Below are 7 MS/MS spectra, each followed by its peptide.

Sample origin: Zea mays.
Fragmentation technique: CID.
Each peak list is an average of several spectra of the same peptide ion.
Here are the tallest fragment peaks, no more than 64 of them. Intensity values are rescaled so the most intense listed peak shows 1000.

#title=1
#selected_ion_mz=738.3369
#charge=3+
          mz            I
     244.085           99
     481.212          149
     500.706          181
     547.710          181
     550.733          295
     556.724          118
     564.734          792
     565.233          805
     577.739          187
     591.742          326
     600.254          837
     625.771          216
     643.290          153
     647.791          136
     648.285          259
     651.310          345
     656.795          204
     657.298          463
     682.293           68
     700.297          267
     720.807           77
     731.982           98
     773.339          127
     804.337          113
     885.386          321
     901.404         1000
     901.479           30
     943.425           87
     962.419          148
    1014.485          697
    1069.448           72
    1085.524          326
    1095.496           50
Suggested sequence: MGSHSTVGQNEALYSSNTMAK
Chance of being right: 0.90
Calculated mass: 2211.9889 Da; Residues whose order the peaks leave open: M1-V7, G8-Q9, N10-E11, Y14-S15, S16-K21
Labelled peaks: 651.310 is y6 | 901.404 is y8 | 1014.485 is y9 | 1085.524 is y10 | 700.297 is b7 | 885.386 is b9 | 564.734 is b11 2+ | 600.254 is b12 2+ | 656.795 is b13 2+ | 682.293 is b7-H2O | 591.742 is b12-NH3 2+ | 647.791 is b13-H2O 2+ | 648.285 is b13-NH3 2+ | 773.339 is b15-NH3 2+ | 565.233 is b11 2+ iso1

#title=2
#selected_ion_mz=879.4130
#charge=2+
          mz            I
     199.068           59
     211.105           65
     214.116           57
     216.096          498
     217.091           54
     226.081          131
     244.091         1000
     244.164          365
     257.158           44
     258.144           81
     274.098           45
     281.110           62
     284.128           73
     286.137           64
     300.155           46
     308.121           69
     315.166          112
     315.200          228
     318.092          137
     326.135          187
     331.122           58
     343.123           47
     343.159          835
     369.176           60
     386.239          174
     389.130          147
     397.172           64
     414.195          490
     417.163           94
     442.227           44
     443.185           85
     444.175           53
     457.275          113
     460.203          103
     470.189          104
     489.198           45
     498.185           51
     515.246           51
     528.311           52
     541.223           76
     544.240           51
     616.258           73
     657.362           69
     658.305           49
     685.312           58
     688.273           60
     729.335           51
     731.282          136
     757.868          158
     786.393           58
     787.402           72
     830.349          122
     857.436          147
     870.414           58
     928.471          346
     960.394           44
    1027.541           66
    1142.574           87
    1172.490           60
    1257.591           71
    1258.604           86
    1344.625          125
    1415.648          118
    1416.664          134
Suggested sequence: NEVASDDVAAEEAAAAPK
Chance of being right: 0.99
Calculated mass: 1756.8115 Da; Residues whose order the peaks leave open: N1-E2, P17-K18
Labelled peaks: 244.164 is y2 | 315.200 is y3 | 386.239 is y4 | 457.275 is y5 | 528.311 is y6 | 657.362 is y7 | 786.393 is y8 | 857.436 is y9 | 928.471 is y10 | 1027.541 is y11 | 1142.574 is y12 | 1257.591 is y13 | 1344.625 is y14 | 1415.648 is y15 | 757.868 is y16 2+ | 244.091 is b2 | 343.159 is b3 | 414.195 is b4 | 616.258 is b6 | 731.282 is b7 | 830.349 is b8 | 226.081 is b2-H2O | 326.135 is b3-NH3 | 397.172 is b4-NH3 | 216.096 is a2 | 315.166 is a3 | 870.414 is precursor-H2O 2+ | 214.116 is internal AAA | 258.144 is internal VAS | 274.098 is internal ASD | 286.137 is internal DVA | 300.155 is internal EVA | 318.092 is internal SDD | 389.130 is internal ASDD | 417.163 is internal SDDV | 1258.604 is y13 iso1 | 1416.664 is y15 iso1

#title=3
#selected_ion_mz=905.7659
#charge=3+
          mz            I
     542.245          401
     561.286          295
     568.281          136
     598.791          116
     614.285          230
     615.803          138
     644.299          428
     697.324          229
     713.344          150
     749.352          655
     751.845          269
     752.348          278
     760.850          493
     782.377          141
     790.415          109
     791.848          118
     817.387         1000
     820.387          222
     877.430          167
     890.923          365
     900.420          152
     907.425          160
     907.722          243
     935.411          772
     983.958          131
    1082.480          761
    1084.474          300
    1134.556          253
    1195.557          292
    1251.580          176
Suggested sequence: NVWDVVGHDPSVSQLFN(deam)AGMVADTR
Chance of being right: 0.90
Calculated mass: 2714.2759 Da; Residues whose order the peaks leave open: N1-V2, W3-V5, G7-H8, D9-Q14, G19-M20, V21-R25
Labelled peaks: 561.286 is y5 | 749.352 is y7 | 820.387 is y8 | 935.411 is y9 | 1082.480 is y10 | 1195.557 is y11 | 1251.580 is y23 2+ | 614.285 is b5 | 713.344 is b6 | 907.425 is b8 | 760.850 is b14 2+ | 817.387 is b15 2+ | 890.923 is b16 2+ | 983.958 is b18 2+ | 697.324 is y13-NH3 2+ | 644.299 is b12-H2O 2+ | 751.845 is b14-H2O 2+ | 752.348 is b14-H2O 2+ iso1

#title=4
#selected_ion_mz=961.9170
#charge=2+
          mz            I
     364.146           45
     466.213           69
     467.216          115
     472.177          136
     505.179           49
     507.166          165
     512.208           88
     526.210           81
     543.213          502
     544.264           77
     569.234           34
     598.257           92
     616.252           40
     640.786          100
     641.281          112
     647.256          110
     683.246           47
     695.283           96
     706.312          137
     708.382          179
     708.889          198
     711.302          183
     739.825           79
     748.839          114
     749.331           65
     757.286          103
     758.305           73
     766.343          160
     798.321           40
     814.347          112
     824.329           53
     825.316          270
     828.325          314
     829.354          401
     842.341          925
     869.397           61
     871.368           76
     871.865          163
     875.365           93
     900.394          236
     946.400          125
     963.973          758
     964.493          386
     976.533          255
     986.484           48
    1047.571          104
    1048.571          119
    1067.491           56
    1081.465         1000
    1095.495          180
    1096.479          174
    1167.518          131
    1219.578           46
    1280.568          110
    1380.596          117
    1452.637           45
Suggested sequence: NMPEAPAMPGVAGGMMQAY
Chance of being right: 0.90
Calculated mass: 1921.8195 Da; Residues whose order the peaks leave open: N1-E4, P6-A7, P9-V11, M16-Y19
Labelled peaks: 512.208 is y4 | 757.286 is y7 | 828.325 is y8 | 1081.465 is y11 | 1380.596 is y14 | 472.177 is b4 | 543.213 is b5 | 711.302 is b7 | 842.341 is b8 | 1095.495 is b11 | 1280.568 is b14 | 364.146 is y3-NH3 | 683.246 is y6-NH3 | 824.329 is b8-H2O | 825.316 is b8-NH3 | 814.347 is a8 | 1067.491 is a11

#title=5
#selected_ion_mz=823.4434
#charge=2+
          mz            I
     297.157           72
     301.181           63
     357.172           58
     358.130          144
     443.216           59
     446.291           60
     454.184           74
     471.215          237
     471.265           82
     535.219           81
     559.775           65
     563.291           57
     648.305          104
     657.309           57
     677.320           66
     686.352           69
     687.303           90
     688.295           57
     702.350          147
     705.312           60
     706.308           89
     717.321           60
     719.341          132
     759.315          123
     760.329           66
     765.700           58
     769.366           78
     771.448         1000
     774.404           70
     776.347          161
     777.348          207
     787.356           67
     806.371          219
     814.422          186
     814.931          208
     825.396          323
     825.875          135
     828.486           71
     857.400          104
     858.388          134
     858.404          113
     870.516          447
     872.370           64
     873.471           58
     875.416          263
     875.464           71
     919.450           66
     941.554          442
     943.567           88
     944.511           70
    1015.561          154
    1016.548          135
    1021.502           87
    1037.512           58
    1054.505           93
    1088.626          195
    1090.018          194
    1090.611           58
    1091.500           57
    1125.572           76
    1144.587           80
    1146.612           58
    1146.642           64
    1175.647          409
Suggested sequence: NADGLSFAVPIDSVIK
Chance of being right: 0.90
Calculated mass: 1644.8723 Da; Residues whose order the peaks leave open: N1-G4, P10-D12, S13-K16
Labelled peaks: 446.291 is y4 | 771.448 is y7 | 870.516 is y8 | 941.554 is y9 | 1088.626 is y10 | 1175.647 is y11 | 358.130 is b4 | 471.215 is b5 | 705.312 is b7 | 776.347 is b8 | 875.416 is b9 | 454.184 is b5-NH3 | 687.303 is b7-H2O | 759.315 is b8-NH3 | 857.400 is b9-H2O | 858.388 is b9-NH3 | 443.216 is a5 | 677.320 is a7 | 814.422 is precursor-H2O 2+ | 814.931 is precursor-NH3 2+ | 357.172 is internal ADGL | 688.295 is b7-H2O iso1 | 760.329 is b8-NH3 iso1 | 858.404 is b9-H2O iso1

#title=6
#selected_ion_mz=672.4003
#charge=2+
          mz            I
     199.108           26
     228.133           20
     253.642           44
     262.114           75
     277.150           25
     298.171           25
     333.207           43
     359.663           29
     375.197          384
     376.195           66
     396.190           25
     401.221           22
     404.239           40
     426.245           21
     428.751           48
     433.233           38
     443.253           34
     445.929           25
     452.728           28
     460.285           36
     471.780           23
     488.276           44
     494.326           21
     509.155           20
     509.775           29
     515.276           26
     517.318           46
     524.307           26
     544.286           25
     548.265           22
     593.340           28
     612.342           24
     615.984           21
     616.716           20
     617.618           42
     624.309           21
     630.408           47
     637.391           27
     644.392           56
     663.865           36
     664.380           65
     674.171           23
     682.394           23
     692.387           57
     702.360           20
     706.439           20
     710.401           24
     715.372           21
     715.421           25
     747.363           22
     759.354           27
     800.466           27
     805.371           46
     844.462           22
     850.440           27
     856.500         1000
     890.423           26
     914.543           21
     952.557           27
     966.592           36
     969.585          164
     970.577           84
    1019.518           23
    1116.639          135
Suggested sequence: LNFLPELIASVK
Chance of being right: 0.99
Calculated mass: 1342.7860 Da; Residues whose order the peaks leave open: L1-N2, P5-E6, S10-K12
Labelled peaks: 333.207 is y3 | 404.239 is y4 | 517.318 is y5 | 630.408 is y6 | 856.500 is y8 | 428.751 is y8 2+ | 969.585 is y9 | 1116.639 is y10 | 228.133 is b2 | 375.197 is b3 | 488.276 is b4 | 952.557 is y9-NH3 | 460.285 is a4 | 663.865 is precursor-NH3 2+ | 262.114 is internal NF | 376.195 is b3 iso1 | 970.577 is y9 iso1

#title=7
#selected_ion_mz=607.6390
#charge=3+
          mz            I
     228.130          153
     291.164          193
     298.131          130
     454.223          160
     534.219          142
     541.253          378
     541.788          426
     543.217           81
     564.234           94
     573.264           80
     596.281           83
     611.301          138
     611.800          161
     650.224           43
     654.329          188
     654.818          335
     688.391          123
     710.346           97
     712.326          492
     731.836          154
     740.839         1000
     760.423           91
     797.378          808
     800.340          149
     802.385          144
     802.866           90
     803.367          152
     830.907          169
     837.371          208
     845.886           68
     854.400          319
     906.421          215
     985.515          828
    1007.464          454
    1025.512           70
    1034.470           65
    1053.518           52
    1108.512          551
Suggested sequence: LNLGDSITTDHISYSGK
Chance of being right: 0.99
Calculated mass: 1819.8952 Da; Residues whose order the peaks leave open: D10-H11, S15-K17
Labelled peaks: 291.164 is y3 | 454.223 is y4 | 541.253 is y5 | 654.329 is y6 | 906.421 is y8 | 1007.464 is y9 | 1108.512 is y10 | 611.301 is y11 2+ | 654.818 is y12 2+ | 712.326 is y13 2+ | 740.839 is y14 2+ | 797.378 is y15 2+ | 854.400 is y16 2+ | 228.130 is b2 | 731.836 is y14-H2O 2+ | 845.886 is y16-NH3 2+ | 611.800 is y11 2+ iso1